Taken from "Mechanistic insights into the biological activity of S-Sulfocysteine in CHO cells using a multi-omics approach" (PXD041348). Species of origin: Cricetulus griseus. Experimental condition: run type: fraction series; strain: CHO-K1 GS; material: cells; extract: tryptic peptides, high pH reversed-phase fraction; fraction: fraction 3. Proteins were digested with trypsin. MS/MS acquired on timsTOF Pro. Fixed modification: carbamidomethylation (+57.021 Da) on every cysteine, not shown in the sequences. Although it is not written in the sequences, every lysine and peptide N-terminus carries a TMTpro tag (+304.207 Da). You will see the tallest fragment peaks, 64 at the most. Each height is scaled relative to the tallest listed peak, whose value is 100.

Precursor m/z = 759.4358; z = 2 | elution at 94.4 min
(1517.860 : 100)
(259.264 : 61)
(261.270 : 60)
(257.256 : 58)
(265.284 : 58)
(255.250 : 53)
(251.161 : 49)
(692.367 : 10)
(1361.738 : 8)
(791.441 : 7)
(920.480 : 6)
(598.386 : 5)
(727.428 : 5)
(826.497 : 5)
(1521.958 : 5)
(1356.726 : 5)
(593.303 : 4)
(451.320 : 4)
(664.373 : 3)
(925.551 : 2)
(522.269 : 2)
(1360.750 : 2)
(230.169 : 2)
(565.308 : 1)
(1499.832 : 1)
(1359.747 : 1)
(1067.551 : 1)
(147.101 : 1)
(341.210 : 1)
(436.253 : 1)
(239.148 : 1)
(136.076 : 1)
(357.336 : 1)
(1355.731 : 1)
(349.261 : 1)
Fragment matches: 451.32 (y(1)) | 598.39 (y(2)) | 727.43 (y(3)) | 826.50 (y(4)) | 925.55 (y(5)) | 522.27 (b(2)) | 593.30 (b(3)) | 692.37 (b(4)) | 791.44 (b(5)) | 920.48 (b(6)) | 1067.55 (b(7)) | 565.31 (a(3)) | 664.37 (a(4)) | 1517.86 (p)
Matches:
* GCAVVEFK (90%)
Modified residues: only the fixed ones; Calculated mass: 1516.8569 Da; Error: +0.1 ppm; Intensity explained: 30%; Residues the ladder does not order: G1-C2